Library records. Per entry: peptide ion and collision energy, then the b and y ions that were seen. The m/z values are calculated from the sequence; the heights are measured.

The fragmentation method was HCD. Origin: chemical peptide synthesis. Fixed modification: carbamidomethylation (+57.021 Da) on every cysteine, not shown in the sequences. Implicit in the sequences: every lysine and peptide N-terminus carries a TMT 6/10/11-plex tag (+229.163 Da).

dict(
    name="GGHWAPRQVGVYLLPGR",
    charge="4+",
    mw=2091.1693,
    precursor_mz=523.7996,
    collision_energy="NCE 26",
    peakList=[(882.499, 4, "b14^2"), (825.957, 40, "b13^2"), (817.493, 1, "y7"), (806.460, 6, "y14^2"), (769.415, 70, "b12^2"), (718.425, 17, "y6"), (713.420, 11, "y13^2"), (687.883, 90, "b11^2"), (677.901, 31, "y12^2"), (638.349, 39, "b10^2"), (609.838, 3, "b9^2"), (588.668, 2, "b14^3"), (560.304, 1, "b8^2"), (555.361, 34, "y5"), (550.974, 10, "b13^3"), (513.279, 32, "b12^3"), (481.272, 16, "b3"), (458.925, 23, "b11^3"), (442.277, 48, "y4"), (425.902, 19, "b10^3"), (406.895, 2, "b9^3"), (369.698, 17, "b5^2"), (359.716, 7, "y6^2"), (344.213, 2, "b2"), (334.179, 12, "b4^2"), (329.193, 100, "y3"), (241.140, 5, "b3^2"), (232.140, 2, "y2"), (221.642, 5, "y4^2"), (175.119, 5, "y1"), (165.100, 10, "y3^2")]
)

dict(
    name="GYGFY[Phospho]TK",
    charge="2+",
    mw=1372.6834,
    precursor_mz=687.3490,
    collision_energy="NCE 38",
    peakList=[(1087.506, 13, "y6"), (998.422, 9, "b6"), (924.443, 34, "y5"), (897.375, 18, "b5"), (867.422, 14, "y4"), (720.353, 25, "y3"), (654.345, 46, "b4"), (507.276, 45, "b3"), (477.323, 47, "y2"), (462.725, 2, "y5^2"), (450.255, 74, "b2"), (434.214, 2, "y4^2"), (376.276, 69, "y1"), (287.192, 100, "b1")]
)

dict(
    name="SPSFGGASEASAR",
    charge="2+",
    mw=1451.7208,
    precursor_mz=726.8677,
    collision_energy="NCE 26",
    peakList=[(1278.616, 14, "b12"), (1136.533, 100, "y12"), (1120.547, 9, "b10"), (1049.510, 26, "b9"), (1039.480, 6, "y11"), (952.448, 6, "y10"), (920.468, 4, "b8"), (833.435, 9, "b7"), (805.380, 13, "y9"), (762.398, 5, "b6"), (748.358, 5, "y8"), (705.377, 6, "b5"), (648.355, 11, "b4"), (568.770, 17, "y12^2"), (501.287, 7, "b3"), (404.225, 31, "y4"), (333.188, 2, "y3"), (317.202, 94, "b1"), (246.156, 2, "y2"), (175.119, 18, "y1")]
)

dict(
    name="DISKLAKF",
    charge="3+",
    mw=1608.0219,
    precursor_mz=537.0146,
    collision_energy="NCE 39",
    peakList=[(1086.692, 4, "b6"), (902.571, 4, "b4"), (707.465, 30, "y4"), (632.923, 69, "y7^2"), (594.381, 46, "y3"), (576.381, 42, "y6^2"), (545.313, 17, "b3"), (543.850, 34, "b6^2"), (532.865, 15, "y5^2"), (523.344, 33, "y2"), (508.331, 34, "b5^2"), (458.281, 25, "b2"), (451.789, 36, "b4^2"), (345.197, 100, "b1"), (166.086, 2, "y1")]
)

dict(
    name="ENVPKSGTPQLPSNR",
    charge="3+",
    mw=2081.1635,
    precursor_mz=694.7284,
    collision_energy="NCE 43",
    peakList=[(1510.854, 1, "y12"), (1056.543, 5, "y10"), (969.511, 4, "y9"), (912.490, 1, "y8"), (811.442, 15, "y7"), (755.931, 1, "y12^2"), (748.927, 2, "b10^2"), (714.389, 2, "y6"), (669.377, 2, "b4"), (636.372, 6, "b8^2"), (586.331, 9, "y5"), (585.848, 8, "b7^2"), (572.324, 28, "b3"), (557.337, 4, "b6^2"), (513.821, 5, "b5^2"), (473.247, 100, "y4"), (376.194, 2, "y3"), (359.213, 48, "b1"), (289.162, 4, "y2"), (175.119, 27, "y1")]
)

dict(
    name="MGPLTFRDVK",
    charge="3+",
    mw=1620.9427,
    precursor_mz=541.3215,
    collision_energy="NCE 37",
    peakList=[(1261.747, 2, "y9"), (1246.682, 1, "b9"), (1204.725, 1, "y8"), (1032.586, 3, "b7"), (729.417, 87, "b5"), (631.377, 75, "y9^2"), (628.369, 77, "b4"), (623.844, 8, "b9^2"), (602.866, 18, "y8^2"), (590.371, 96, "y3"), (574.310, 60, "b8^2"), (554.340, 3, "y7^2"), (516.797, 25, "b7^2"), (515.285, 10, "b3"), (497.798, 8, "y6^2"), (475.344, 97, "y2"), (447.274, 11, "y5^2"), (418.232, 95, "b2"), (376.276, 100, "y1"), (373.740, 8, "y4^2"), (361.211, 50, "b1")]
)

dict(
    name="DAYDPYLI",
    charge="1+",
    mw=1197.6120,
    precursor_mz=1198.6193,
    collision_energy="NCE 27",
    peakList=[(1067.525, 16, "b7"), (954.441, 11, "b6"), (791.377, 3, "b5"), (694.325, 100, "b4"), (579.298, 9, "b3"), (505.302, 2, "y4"), (416.234, 5, "b2"), (345.197, 4, "b1")]
)